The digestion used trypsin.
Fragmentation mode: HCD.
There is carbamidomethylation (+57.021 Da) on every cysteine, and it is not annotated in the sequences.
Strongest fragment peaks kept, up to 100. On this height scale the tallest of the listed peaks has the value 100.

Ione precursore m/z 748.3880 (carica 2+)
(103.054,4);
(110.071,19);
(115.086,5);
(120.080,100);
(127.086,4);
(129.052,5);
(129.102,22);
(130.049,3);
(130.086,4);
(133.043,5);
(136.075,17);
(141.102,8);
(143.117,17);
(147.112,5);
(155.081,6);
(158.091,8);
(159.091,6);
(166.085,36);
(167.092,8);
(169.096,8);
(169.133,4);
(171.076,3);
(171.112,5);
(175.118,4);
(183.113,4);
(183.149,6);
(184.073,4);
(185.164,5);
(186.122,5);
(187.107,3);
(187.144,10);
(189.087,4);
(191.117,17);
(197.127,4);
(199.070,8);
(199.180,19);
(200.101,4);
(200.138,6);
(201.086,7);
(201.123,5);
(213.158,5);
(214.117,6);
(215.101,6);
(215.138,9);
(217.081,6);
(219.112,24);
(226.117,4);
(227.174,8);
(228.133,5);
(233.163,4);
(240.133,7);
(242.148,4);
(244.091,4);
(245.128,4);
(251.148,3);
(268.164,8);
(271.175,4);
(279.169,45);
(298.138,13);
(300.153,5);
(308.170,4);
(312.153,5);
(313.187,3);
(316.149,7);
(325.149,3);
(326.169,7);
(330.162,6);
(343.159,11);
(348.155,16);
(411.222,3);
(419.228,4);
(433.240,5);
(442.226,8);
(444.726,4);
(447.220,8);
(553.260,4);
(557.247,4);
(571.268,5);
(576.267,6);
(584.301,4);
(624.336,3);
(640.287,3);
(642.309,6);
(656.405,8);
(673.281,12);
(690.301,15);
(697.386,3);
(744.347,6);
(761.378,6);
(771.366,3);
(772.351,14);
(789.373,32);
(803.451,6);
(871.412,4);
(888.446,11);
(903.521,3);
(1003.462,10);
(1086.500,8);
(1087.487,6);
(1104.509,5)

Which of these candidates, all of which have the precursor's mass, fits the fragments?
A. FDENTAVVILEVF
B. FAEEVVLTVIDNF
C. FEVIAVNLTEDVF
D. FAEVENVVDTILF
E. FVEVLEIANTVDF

Selected: D, FAEVENVVDTILF. b and y ions matched: 1 for A, 4 for B, 1 for C, 11 for D and 1 for E.

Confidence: confident, 99%
Peak identities: imm. F (120.08), y1 (166.09), internal NV-CO (186.12), internal VD-CO (187.11), internal TI-CO (187.14), internal DT-CO (189.09), a2 (191.12), internal TI-H2O (197.13), internal DT-H2O (199.07), internal IL-CO (199.18), internal AE (201.09), internal NV (214.12), internal VD (215.10), internal TI (215.14), internal DT (217.08), b2 (219.11), internal IL (227.17), internal EN (244.09), y2 (279.17), internal VDT-H2O (298.14), internal AEV (300.15), internal DTI-H2O (312.15), internal NVV (313.19), internal VDT (316.15), internal VEN-H2O (325.15), internal DTI (330.16), internal VEN (343.16), b3 (348.16), a4 (419.23), internal VENV (442.23), b4 (447.22), b5 (576.27), b6-NH3 (673.28), b6 (690.30), a7 (761.38), b7-H2O (771.37), b7-NH3 (772.35), b7 (789.37), b8-NH3 (871.41), b8 (888.45), b9 (1003.46), b10-H2O (1086.50), b10-NH3 (1087.49), b10 (1104.51)